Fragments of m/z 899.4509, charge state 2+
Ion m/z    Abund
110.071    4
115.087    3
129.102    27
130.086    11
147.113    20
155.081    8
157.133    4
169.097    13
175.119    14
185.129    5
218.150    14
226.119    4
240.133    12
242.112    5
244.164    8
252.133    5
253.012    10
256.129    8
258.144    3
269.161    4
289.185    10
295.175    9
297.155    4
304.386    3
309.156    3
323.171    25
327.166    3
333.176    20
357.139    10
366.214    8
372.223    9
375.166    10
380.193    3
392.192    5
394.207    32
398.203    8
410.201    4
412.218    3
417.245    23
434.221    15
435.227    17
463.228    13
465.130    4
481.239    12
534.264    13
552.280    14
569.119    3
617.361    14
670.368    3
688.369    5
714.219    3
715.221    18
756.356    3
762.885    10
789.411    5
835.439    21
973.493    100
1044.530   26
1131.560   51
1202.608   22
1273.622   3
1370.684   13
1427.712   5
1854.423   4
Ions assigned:
147.113,y1
218.150,y2
289.185,y3
417.245,y5
617.361,y7
789.411,y9
973.493,y11
1044.530,y12
1131.560,y13
1202.608,y14
1370.684,y16
1427.712,y17
762.885,y18 2+
129.102,y1-H2O
130.086,y1-NH3
169.097,b2-H2O
256.129,b3-H2O
410.201,b5-H2O
155.081,PG internal
226.119,GPA internal
240.133,PAA internal
242.112,SPG internal
252.133,PGP internal
258.144,SIG internal
297.155,GPAA internal
323.171,PGPA internal
327.166,PAAS internal
357.139,PSGD internal
394.207,PGPAA internal
398.203,PAASA internal
481.239,PGPAAS internal
First choice: VSSPGPAASAPSGDSIGAAAK
Confidence: near certain, 99%
Modifications: none | Formula: C75H124N22O29 | Precursor error: -1.8 ppm | Residues the ladder does not order: V1-S3, P6-A7, P11-S12, G13-D14, S15-I16, G17-A18

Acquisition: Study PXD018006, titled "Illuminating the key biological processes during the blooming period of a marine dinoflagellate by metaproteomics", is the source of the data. This sample is of Prorocentrum donghaiense origin. Recorded for this sample: material: cells (field phytoplankton); setting: coastal sea, dinoflagellate bloom area; extract: tryptic peptides, high-pH reversed-phase fraction. Enzyme: trypsin. Peptides were fragmented with HCD and the spectra were recorded on Q Exactive HF.